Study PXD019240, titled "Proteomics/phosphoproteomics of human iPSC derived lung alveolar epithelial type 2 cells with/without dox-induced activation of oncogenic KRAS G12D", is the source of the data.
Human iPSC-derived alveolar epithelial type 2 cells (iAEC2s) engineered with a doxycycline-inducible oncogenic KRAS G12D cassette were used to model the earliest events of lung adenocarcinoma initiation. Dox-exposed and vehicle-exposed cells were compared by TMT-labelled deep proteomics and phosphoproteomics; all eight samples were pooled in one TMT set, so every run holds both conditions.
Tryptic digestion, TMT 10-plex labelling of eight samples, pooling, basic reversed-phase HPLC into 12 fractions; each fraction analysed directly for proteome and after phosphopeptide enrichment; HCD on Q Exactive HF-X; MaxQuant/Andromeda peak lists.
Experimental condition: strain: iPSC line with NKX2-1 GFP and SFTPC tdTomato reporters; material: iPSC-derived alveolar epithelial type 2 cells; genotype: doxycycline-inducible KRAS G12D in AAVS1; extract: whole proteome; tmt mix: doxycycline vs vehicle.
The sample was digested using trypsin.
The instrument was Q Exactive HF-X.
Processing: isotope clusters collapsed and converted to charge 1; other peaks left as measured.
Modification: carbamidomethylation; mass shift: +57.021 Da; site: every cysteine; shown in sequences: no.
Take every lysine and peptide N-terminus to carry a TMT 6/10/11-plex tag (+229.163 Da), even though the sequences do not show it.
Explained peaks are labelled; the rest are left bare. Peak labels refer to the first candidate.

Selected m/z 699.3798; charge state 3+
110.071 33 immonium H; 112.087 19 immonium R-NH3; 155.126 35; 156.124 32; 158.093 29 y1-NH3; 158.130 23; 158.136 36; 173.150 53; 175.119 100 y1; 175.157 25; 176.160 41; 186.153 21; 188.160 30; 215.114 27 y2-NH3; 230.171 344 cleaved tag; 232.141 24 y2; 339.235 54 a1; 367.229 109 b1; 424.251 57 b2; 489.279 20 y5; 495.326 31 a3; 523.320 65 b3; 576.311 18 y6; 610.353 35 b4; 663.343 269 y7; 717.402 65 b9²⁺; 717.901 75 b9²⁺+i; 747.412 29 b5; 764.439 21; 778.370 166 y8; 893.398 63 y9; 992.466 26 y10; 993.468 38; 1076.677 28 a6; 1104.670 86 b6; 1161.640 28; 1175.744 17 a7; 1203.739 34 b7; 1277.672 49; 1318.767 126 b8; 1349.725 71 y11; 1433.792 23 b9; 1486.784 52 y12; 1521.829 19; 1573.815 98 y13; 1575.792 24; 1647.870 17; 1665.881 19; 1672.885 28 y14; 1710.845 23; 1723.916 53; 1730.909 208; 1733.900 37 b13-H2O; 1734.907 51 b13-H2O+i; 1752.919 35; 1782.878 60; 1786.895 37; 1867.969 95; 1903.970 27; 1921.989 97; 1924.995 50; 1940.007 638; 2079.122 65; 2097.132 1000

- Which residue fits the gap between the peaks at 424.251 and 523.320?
  Measured gap 99.069 versus residue mass 99.068: a match to valine (V).

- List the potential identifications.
  HGVSHKVDDSSGSIGR 99%

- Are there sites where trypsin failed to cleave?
  The sequence shows 1: after K6.

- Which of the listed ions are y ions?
  y1, y2, y5, y6, y7, y8, y9, y10, y11, y12, y13 and y14.

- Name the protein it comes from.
  Glycine--tRNA ligase (GARS1, P41250), residues 641 to 656.

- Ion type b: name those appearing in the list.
  b1, b2, b3, b4, b5, b6, b7, b8 and b9.